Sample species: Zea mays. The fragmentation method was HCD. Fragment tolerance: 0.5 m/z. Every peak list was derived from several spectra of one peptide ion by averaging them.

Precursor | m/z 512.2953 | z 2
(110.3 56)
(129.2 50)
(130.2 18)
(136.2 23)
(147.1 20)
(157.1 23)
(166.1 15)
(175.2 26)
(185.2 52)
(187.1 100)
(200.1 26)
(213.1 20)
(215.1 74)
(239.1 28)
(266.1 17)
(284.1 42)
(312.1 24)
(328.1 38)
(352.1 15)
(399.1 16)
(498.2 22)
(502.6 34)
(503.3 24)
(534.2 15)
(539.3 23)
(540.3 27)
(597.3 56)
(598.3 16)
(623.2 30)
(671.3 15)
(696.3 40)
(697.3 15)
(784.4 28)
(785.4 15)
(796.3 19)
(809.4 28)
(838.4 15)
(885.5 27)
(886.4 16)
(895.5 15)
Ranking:
1) DVLVVVDHK - near certain
Calculated monoisotopic mass: 1022.5760 Da
Bonds covered: 7 of 8
Annotation: [(147.1, "y1"), (187.1, "a2"), (215.1, "b2"), (266.1, "y2-H2O"), (284.1, "y2"), (328.1, "b3"), (399.1, "y3"), (498.2, "y4"), (503.3, "precursor-H2O^2"), (597.3, "y5"), (598.3, "y5 13C"), (696.3, "y6"), (697.3, "y6 13C"), (809.4, "y7")]